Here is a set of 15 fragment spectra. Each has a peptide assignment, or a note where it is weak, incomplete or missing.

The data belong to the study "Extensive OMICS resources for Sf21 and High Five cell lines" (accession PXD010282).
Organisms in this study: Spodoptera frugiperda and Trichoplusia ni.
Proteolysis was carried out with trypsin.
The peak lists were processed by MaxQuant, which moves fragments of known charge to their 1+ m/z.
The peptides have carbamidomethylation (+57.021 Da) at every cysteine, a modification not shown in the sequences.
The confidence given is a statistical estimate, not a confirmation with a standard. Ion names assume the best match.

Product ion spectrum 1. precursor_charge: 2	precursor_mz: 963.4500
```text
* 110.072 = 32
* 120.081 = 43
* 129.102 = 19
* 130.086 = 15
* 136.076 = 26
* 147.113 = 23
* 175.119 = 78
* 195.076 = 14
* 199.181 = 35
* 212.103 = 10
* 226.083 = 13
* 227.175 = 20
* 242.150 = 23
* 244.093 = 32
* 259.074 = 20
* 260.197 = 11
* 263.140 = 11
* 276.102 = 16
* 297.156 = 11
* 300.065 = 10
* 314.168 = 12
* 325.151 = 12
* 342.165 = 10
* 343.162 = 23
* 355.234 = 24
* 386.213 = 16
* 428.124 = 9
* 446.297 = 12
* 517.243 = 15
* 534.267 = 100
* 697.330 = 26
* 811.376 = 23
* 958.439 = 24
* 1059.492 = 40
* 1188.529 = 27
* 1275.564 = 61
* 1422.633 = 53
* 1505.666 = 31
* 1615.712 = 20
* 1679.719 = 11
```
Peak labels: 175.119: y_1+ +R, 534.267: y_4+ +PFD, 697.330: y_5+ +Y, 811.376: y_6+ +N, 958.439: y_7+ +F, 1059.492: y_8+ +T, 1188.529: y_9+ +E, 1275.564: y_10+ +S, 1422.633: y_11+ +F, 227.175: b_2+ +IL, 355.234: b_3+ +Q, 517.243: y_4-NH3+, 1505.666: y_12-CH4SO+, 1679.719: y_13-H2O+, 199.181: a_2+, 242.150: internal-LQ, 276.102: internal-QM[Oxidation], 120.081: imm(F), 136.076: imm(Y)
Peptide call: ILQM[Oxidation]FSETFNYPFDR selected as M+2
Match probability: 99%
Lower-ranked matches: -
PTMs: oxidation on M4
Measured neutral mass: 1924.885 Da (M+2 peak)

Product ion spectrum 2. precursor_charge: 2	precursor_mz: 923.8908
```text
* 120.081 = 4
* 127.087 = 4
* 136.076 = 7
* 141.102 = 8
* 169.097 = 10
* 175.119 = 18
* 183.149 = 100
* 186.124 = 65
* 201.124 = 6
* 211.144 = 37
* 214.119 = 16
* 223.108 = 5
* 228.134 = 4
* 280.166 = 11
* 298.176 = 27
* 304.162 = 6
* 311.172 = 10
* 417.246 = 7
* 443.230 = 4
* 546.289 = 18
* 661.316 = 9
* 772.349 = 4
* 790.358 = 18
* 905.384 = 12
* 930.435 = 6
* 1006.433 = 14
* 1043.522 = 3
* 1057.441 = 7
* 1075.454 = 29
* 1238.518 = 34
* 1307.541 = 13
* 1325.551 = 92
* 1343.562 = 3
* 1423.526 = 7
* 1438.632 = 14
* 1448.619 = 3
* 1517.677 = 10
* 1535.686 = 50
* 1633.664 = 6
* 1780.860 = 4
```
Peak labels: 175.119: y_1+ +R, 304.162: y_2+ +E, 417.246: y_3+ +I, 546.289: y_4+ +E, 661.316: y_5+ +D, 790.358: y_6+ +E, 905.384: y_7+ +D, 1006.433: y_8+ +T, 1423.526: y_11+ +SYS[Phospho], 1633.664: y_13+ +PI, 214.119: b_2+ +NV, 311.172: b_3+ +P, 772.349: y_6-H2O+, 1075.454: y_9-H3PO4+, 1238.518: y_10-H3PO4+, 1325.551: y_11-H3PO4+, 1438.632: y_12-H3PO4+, 1535.686: y_13-H3PO4+, 186.124: a_2+, 183.149: internal-PI-CO, 201.124: internal-IS, 211.144: internal-PI, 280.166: internal-PIS-H2O, 298.176: internal-PIS, 136.076: imm(Y)
Peptide call: NVPISYS[Phospho]TDEDEIER
Match probability: 98%
Lower-ranked matches: -
PTMs: phosphorylation on S7
Measured neutral mass: 1845.767 Da

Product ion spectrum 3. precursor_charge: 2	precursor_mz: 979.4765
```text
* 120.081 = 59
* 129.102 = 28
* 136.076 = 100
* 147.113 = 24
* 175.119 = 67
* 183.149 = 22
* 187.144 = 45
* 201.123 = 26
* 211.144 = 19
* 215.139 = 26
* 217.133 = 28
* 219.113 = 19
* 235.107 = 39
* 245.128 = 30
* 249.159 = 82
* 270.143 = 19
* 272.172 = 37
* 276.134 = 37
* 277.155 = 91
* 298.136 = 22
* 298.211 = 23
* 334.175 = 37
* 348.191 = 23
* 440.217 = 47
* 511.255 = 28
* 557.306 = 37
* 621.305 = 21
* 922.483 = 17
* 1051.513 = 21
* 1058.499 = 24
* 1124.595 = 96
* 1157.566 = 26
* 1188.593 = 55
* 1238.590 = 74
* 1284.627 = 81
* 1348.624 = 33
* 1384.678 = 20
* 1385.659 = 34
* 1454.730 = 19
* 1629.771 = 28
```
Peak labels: 175.119: y_1+ +R, 621.305: y_5+, 1188.593: y_10+, 1348.624: y_11+ +C, 277.155: b_2+ +YI, 440.217: b_3+ +Y, 511.255: b_4+ +A, 557.306: y_5-CH4SO+, 1124.595: y_10-CH4SO+, 1284.627: y_11-CH4SO+, 1454.730: y_13-CH4SO+, 249.159: a_2+, 334.175: internal-YAV, 348.191: internal-IYA, 136.076: imm(Y)
Peptide call: YIYAVCPLLEDALM[Oxidation]DR
Match probability: 85%
Lower-ranked matches: anything else - 15%
PTMs: oxidation on M14
Measured neutral mass: 1956.938 Da

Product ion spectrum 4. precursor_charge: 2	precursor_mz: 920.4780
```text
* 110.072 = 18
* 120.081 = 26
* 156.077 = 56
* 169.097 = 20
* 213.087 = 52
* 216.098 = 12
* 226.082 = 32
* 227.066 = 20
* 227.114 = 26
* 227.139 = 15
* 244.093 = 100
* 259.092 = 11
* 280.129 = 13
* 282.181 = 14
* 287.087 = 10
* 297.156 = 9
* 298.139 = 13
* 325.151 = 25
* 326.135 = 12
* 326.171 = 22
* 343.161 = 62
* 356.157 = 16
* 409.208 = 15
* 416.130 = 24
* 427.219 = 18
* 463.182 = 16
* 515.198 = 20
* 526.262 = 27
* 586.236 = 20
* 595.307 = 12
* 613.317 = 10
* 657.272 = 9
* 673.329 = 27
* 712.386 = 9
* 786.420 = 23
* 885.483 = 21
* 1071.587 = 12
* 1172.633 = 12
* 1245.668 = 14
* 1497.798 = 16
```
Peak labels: 156.077: y_1+ +H, 227.114: y_2+ +A, 356.157: y_3+ +E, 526.262: y_5+ +GI, 673.329: y_6+ +F, 786.420: y_7+ +L, 885.483: y_8+ +V, 1071.587: y_10+ +SV, 1172.633: y_11+ +T, 1497.798: y_14+ +PDL, 244.093: b_2+ +QD, 343.161: b_3+ +V, 226.082: b_2-H2O+, 227.066: b_2-NH3+, 325.151: b_3-H2O+, 326.135: b_3-NH3+, 216.098: a_2+, 213.087: internal-PD, 326.171: internal-PDL, 427.219: internal-PDLT, 613.317: internal-PDLTSV, 110.072: imm(H), 120.081: imm(F)
Peptide call: QDVPDLTSVVLFGIEAH
Match probability: 99%
Lower-ranked matches: -
PTMs: none
Measured neutral mass: 1838.941 Da

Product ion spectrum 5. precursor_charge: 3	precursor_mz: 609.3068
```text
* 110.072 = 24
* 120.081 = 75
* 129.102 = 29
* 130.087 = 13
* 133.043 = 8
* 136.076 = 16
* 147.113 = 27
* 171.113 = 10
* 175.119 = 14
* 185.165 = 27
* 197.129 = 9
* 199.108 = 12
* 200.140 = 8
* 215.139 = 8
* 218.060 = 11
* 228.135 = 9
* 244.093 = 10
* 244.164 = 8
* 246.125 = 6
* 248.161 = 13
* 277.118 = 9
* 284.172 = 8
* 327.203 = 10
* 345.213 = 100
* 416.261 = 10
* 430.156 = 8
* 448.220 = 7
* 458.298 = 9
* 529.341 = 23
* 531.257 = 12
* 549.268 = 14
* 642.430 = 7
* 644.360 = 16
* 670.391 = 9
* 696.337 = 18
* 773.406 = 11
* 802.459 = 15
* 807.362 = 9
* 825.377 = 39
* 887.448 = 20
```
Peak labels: 147.113: y_1+ +K, 248.161: y_2+ +T, 345.213: y_3+ +P, 458.298: y_4+ +L, 644.360: y_6+ +DA, 773.406: y_7+ +E, 887.448: y_8+ +N, 448.220: b_4+, 549.268: b_5+ +T, 696.337: b_6+ +F, 825.377: b_7+ +E, 129.102: y_1-H2O+, 130.087: y_1-NH3+, 327.203: y_3-H2O+, 531.257: b_5-H2O+, 807.362: b_7-H2O+, 171.113: internal-PT-CO, 199.108: internal-PT, 200.140: internal-IN-CO, 228.135: internal-IN, 244.093: internal-NE, 277.118: internal-FE, 430.156: internal-NEDA, 120.081: imm(F)
Peptide call: KN[Deamidated]GFTFEINEDALPTK selected as M+1
Match probability: 90%
Lower-ranked matches: -
PTMs: deamidation on N2
Measured neutral mass: 1824.899 Da (M+1 peak)

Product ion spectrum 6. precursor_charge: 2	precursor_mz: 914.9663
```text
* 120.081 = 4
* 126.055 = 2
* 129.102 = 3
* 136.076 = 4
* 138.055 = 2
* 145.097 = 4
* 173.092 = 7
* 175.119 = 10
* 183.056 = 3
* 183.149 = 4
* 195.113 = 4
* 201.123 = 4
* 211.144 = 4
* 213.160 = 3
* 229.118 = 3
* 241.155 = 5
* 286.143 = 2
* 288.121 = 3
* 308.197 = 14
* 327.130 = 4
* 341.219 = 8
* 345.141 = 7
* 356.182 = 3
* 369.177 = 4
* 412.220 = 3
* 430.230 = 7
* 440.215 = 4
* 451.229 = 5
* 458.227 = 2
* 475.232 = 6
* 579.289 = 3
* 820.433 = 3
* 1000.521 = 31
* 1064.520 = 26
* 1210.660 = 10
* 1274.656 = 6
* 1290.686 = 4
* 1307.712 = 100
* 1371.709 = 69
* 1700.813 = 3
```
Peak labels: 175.119: y_1+ +R, 579.289: y_4+ +SW[Dioxidation]V, 820.433: y_6+ +QI, 1064.520: y_8+ +PM[Oxidation], 1274.656: y_10+ +PL, 1371.709: y_11+ +P, 173.092: b_2+ +TA, 288.121: b_3+ +D, 345.141: b_4+ +G, 458.227: b_5+ +L, 475.232: y_3-NH3+, 1000.521: y_8-CH4SO+, 1210.660: y_10-CH4SO+, 1307.712: y_11-CH4SO+, 327.130: b_4-H2O+, 440.215: b_5-H2O+, 145.097: a_2+, 430.230: a_5+, 286.143: internal-DGL, 308.197: internal-LPP
Peptide call: TADGLPPLPM[Oxidation]QISW[Dioxidation]VR
Match probability: 85%
Lower-ranked matches: anything else - 15%
PTMs: oxidation on M10 and dioxidation on W14
Measured neutral mass: 1827.918 Da

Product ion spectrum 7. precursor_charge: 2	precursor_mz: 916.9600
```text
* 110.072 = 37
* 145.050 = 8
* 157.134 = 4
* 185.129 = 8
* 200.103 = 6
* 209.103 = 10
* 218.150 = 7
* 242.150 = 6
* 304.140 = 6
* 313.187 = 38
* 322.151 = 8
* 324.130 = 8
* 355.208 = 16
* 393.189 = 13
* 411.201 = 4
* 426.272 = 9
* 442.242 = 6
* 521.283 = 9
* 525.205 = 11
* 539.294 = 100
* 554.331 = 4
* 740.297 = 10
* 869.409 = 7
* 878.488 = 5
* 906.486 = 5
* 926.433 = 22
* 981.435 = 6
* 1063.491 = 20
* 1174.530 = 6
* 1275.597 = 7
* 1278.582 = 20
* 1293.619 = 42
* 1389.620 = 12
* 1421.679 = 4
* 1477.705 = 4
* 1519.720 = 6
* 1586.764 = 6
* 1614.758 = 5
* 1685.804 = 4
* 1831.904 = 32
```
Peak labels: 218.150: y_2+ +AK, 355.208: y_3+ +H, 442.242: y_4+ +S, 539.294: y_5+ +P, 869.409: y_9+, 926.433: y_10+ +G, 1063.491: y_11+ +H, 1278.582: y_13+ +SQ, 1519.720: y_15+ +LQ, 185.129: b_2+ +LA, 313.187: b_3+ +Q, 426.272: b_4+ +L, 554.331: b_5+ +Q, 906.486: b_8+ +SQH, 1293.619: b_13+, 1477.705: b_15+ +PS, 1614.758: b_16+ +H, 1685.804: b_17+ +A, 521.283: y_5-H2O+, 1174.530: y_12-NH3+, 1389.620: y_14-NH3+, 1275.597: b_13-H2O+, 157.134: a_2+, 878.488: a_8+, 1586.764: a_16+, 1831.904: parent+, 200.103: internal-AQ, 209.103: internal-HA, 242.150: internal-QL, 304.140: internal-PSH-H2O, 322.151: internal-PSH, 393.189: internal-PSHA, 110.072: imm(H)
Peptide call: LAQLQSQHGGTGDPSHAK selected as M+1
Match probability: 99%
Lower-ranked matches: -
PTMs: none
Measured neutral mass: 1831.905 Da (M+1 peak)

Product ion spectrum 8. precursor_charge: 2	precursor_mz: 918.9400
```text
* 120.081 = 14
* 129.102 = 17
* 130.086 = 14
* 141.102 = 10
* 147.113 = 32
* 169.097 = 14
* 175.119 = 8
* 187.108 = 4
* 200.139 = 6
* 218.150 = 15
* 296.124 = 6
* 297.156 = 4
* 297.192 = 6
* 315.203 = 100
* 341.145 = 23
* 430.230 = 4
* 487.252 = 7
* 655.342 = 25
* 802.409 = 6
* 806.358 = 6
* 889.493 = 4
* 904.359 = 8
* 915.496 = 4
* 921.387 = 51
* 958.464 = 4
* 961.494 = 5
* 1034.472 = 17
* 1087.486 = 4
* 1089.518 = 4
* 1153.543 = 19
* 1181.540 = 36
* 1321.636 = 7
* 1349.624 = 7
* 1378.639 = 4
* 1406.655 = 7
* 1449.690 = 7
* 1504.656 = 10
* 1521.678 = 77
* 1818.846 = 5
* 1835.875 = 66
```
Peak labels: 147.113: y_1+ +K, 218.150: y_2+ +A, 315.203: y_3+ +P, 430.230: y_4+ +D, 487.252: y_5+ +G, 655.342: y_7+ +PA, 802.409: y_8+ +F, 915.496: y_9+ +I, 806.358: b_6+, 921.387: b_7+ +D, 1034.472: b_8+ +I, 1181.540: b_9+ +F, 1349.624: b_11+ +PA, 1406.655: b_12+ +G, 1521.678: b_13+ +D, 129.102: y_1-H2O+, 130.086: y_1-NH3+, 200.139: y_2-H2O+, 297.192: y_3-H2O+, 904.359: b_7-NH3+, 1504.656: b_13-NH3+, 1153.543: a_9+, 1321.636: a_11+, 1835.875: parent+, 141.102: internal-PA-CO, 169.097: internal-PA, 341.145: internal-PAGD, 120.081: imm(F)
Peptide call: RVCNFEDIFPAGDPAK selected as M+1
Match probability: 99%
Lower-ranked matches: -
PTMs: only the fixed ones
Measured neutral mass: 1835.865 Da (M+1 peak)

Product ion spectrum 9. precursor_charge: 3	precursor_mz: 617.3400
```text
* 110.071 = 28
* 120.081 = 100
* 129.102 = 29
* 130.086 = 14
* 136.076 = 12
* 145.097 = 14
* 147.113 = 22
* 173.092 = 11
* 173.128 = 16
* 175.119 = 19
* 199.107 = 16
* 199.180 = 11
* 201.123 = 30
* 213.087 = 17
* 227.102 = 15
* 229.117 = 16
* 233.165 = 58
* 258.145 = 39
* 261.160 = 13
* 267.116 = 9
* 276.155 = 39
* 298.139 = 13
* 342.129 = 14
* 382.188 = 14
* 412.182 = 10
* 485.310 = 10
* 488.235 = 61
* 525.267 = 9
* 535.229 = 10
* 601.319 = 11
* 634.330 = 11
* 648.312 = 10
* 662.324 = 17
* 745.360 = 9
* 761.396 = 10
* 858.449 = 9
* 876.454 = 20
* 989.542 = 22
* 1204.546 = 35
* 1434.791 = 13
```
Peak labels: 147.113: y_1+ +K, 276.155: y_2+ +E, 488.235: y_4+ +PD, 601.319: y_5+ +I, 261.160: b_2+ +LF, 129.102: y_1-H2O+, 130.086: y_1-NH3+, 258.145: y_2-H2O+, 233.165: a_2+, 199.107: internal-PE-CO, 213.087: internal-PD, 227.102: internal-PE, 298.139: internal-PEA, 342.129: internal-PDE, 412.182: internal-PEAN, 525.267: internal-PEANL, 662.324: internal-PEANLH, 110.071: imm(H), 120.081: imm(F)
Peptide call: LFPEANLHTIIIPDEK
Match probability: 90%
Lower-ranked matches: -
PTMs: none
Measured neutral mass: 1848.998 Da

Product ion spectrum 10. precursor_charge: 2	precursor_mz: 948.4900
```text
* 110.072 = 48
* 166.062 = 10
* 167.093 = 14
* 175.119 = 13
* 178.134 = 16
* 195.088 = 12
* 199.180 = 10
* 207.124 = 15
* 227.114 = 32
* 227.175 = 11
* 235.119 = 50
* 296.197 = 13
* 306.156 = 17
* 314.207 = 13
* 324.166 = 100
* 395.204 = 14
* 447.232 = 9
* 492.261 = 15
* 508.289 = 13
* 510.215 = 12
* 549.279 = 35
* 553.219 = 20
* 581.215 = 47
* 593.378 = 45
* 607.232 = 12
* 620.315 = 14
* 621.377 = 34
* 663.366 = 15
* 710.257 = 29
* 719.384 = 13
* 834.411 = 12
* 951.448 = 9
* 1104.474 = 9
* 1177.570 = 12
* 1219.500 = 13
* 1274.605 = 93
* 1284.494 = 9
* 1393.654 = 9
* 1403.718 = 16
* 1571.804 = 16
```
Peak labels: 227.114: y_2+ +HA, 324.166: y_3+ +P, 395.204: y_4+ +A, 492.261: y_5+ +P, 549.279: y_6+ +G, 620.315: y_7+ +A, 719.384: y_8+ +V, 834.411: y_9+ +D, 1274.605: y_13+, 227.175: b_2+ +LL, 314.207: b_3+ +S, 621.377: b_6+ +LGH, 1403.718: b_14+, 1571.804: b_16+ +PA, 306.156: y_3-H2O+, 1393.654: y_14-H2O+, 296.197: b_3-H2O+, 199.180: a_2+, 593.378: a_6+, 167.093: internal-GH-CO, 195.088: internal-GH, 207.124: internal-HP-CO, 235.119: internal-HP, 110.072: imm(H)
Peptide call: LLSLGHPVEDDVAGPAPHA selected as M+1
Match probability: 99%
Lower-ranked matches: -
PTMs: none
Measured neutral mass: 1894.965 Da (M+1 peak)

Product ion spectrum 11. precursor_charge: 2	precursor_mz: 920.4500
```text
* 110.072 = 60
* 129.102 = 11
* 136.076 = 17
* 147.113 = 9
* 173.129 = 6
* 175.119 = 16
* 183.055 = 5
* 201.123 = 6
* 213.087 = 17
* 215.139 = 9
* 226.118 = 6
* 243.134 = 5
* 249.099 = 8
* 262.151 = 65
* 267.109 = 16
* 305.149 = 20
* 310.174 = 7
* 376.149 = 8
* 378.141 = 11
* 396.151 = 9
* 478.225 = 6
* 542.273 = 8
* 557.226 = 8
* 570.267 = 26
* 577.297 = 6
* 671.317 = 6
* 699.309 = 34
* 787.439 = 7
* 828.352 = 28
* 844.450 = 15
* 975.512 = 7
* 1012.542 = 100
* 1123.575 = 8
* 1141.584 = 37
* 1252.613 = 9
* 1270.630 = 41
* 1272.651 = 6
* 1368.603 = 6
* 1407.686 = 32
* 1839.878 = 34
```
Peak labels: 175.119: y_1+ +R, 262.151: y_2+ +S, 478.225: y_4+ +TD, 577.297: y_5+ +V, 844.450: y_8+ +GPI, 1012.542: y_10+ +PA, 1141.584: y_11+ +E, 1270.630: y_12+ +E, 1407.686: y_13+ +H, 305.149: b_2+ +[Formyl]-YL, 570.267: b_4+ +QH, 699.309: b_5+ +E, 828.352: b_6+ +E, 1123.575: y_11-H2O+, 1252.613: y_12-H2O+, 542.273: a_4+, 671.317: a_5+, 1839.878: parent+, 173.129: internal-VT-CO, 201.123: internal-VT, 226.118: internal-PAG, 249.099: internal-HE-H2O, 267.109: internal-HE, 378.141: internal-HEE-H2O, 396.151: internal-HEE, 110.072: imm(H), 136.076: imm(Y)
Peptide call: [Formyl]-YLQHEEPAGPIVTDSR
Match probability: 85%
Lower-ranked matches: anything else - 15%
PTMs: formylation on the N-terminus
Measured neutral mass: 1838.885 Da

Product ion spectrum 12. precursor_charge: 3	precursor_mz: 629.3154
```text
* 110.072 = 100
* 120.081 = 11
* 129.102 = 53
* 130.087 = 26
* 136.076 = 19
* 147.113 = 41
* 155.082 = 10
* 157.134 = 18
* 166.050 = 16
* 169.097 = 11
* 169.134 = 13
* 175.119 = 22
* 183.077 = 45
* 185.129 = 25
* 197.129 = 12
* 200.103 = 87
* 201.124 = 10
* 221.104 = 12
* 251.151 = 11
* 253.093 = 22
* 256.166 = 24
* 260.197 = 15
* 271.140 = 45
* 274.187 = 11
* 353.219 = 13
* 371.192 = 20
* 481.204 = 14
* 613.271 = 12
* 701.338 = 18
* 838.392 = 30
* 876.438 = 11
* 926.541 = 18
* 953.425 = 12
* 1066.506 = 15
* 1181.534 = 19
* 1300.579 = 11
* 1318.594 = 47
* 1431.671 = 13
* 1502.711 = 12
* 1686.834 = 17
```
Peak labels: 147.113: y_1+ +K, 701.338: y_6+, 838.392: y_7+ +H, 953.425: y_8+ +D, 1066.506: y_9+ +L, 1181.534: y_10+ +D, 1318.594: y_11+ +H, 1431.671: y_12+ +L, 1502.711: y_13+ +A, 1686.834: y_15+ +AL, 200.103: b_2+ +AQ, 271.140: b_3+ +A, 129.102: y_1-H2O+, 130.087: y_1-NH3+, 613.271: y_5-NH3+, 1300.579: y_11-H2O+, 183.077: b_2-NH3+, 157.134: internal-AL-CO, 185.129: internal-AL, 251.151: internal-LH, 253.093: internal-HD, 256.166: internal-ALA, 481.204: internal-HDLD, 110.072: imm(H)
Peptide call: AQALALHDLDHAW[Dioxidation]AGHK
Match probability: 85%
Lower-ranked matches: anything else - 15%
PTMs: dioxidation on W13
Measured neutral mass: 1884.924 Da

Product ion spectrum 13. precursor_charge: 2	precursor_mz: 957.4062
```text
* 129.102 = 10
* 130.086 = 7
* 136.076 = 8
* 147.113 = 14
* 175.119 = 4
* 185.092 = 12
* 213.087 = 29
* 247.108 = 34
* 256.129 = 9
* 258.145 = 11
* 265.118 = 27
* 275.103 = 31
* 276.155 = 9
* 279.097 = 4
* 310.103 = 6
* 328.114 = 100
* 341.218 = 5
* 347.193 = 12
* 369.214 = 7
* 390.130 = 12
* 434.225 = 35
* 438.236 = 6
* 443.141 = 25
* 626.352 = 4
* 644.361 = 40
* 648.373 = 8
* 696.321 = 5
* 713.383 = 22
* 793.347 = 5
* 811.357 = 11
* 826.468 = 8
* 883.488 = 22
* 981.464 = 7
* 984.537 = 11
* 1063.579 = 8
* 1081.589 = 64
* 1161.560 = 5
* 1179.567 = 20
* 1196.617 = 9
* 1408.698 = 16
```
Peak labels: 147.113: y_1+ +K, 276.155: y_2+ +E, 347.193: y_3+ +A, 434.225: y_4+ +S, 644.361: y_6+ +PI, 811.357: y_7+ +S[Phospho], 981.464: y_9+ +GI, 1179.567: y_11+ +PT, 129.102: y_1-H2O+, 130.086: y_1-NH3+, 258.145: y_2-H2O+, 626.352: y_6-H2O+, 713.383: y_7-H3PO4+, 793.347: y_7-H2O+, 826.468: y_8-H3PO4+, 883.488: y_9-H3PO4+, 984.537: y_10-H3PO4+, 1081.589: y_11-H3PO4+, 1161.560: y_11-H2O+, 1196.617: y_12-H3PO4+, 1408.698: y_14-H3PO4+, 275.103: b_2-H2O+, 390.130: b_3-H2O+, 265.118: a_2+, 185.092: internal-DP-CO, 213.087: internal-DP, 256.129: internal-PTG, 279.097: internal-YD, 328.114: internal-DPD, 369.214: internal-PTGI, 443.141: internal-DPDD, 136.076: imm(Y)
Peptide call: EYDPDDPTGIS[Phospho]PISAEK
Match probability: 99%
Lower-ranked matches: -
PTMs: phosphorylation on S11
Measured neutral mass: 1912.798 Da

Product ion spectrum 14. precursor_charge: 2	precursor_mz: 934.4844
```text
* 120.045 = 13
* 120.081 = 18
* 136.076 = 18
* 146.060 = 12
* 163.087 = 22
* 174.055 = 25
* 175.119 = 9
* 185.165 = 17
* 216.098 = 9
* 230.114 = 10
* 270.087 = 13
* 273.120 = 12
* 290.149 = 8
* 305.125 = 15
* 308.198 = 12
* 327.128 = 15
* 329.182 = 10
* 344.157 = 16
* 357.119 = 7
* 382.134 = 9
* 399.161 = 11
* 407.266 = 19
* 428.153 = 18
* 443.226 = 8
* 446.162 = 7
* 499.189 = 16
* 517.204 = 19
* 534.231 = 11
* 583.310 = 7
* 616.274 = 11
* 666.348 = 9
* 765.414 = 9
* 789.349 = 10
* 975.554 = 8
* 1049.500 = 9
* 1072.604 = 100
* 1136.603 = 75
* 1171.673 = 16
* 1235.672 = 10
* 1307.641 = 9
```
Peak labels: 583.310: y_5+, 1136.603: y_10+, 1235.672: y_11+ +V, 305.125: b_2+ +W[Trp->Kynurenin]N, 534.231: b_5+ +SAA, 666.348: y_6-CH4SO+, 765.414: y_7-CH4SO+, 975.554: y_9-CH4SO+, 1072.604: y_10-CH4SO+, 1171.673: y_11-CH4SO+, 446.162: b_4-NH3+, 517.204: b_5-NH3+, 616.274: b_6-NH3+, 163.087: a_1+, 230.114: internal-SAA, 273.120: internal-NSA, 308.198: internal-PPI, 329.182: internal-SAAV, 344.157: internal-NSAA, 407.266: internal-VPPI, 120.081: imm(F)
Peptide call: W[Trp->Kynurenin]NSAAVVPPIVM[Oxidation]STTFK
Match probability: 40%
Lower-ranked matches: anything else - 60%
Measured neutral mass: 1866.954 Da

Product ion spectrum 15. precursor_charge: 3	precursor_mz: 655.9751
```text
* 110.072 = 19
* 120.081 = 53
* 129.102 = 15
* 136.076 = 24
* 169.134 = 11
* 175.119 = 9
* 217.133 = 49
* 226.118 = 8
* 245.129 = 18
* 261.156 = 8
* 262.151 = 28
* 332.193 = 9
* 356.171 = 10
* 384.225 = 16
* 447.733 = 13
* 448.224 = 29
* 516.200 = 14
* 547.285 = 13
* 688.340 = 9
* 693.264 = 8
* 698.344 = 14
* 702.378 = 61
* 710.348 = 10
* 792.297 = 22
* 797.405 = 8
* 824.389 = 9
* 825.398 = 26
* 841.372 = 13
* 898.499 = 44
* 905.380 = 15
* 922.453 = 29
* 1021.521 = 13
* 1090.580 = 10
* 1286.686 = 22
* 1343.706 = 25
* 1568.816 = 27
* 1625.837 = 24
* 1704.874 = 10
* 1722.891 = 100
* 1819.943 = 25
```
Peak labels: 261.156: y_2+ +NK, 332.193: y_3+ +A, 547.285: y_5+ +SQ, 710.348: y_6+ +Y, 824.389: y_7+ +N, 356.171: b_3+ +AFH, 516.200: b_4+ +C, 841.372: b_7+ +PID, 129.102: y_1-H2O+, 110.072: imm(H), 120.081: imm(F), 136.076: imm(Y)
Peptide call: AFHCPIDTSLNYSQANK
Match probability: 99%
Lower-ranked matches: -
PTMs: only the fixed ones
Measured neutral mass: 1964.903 Da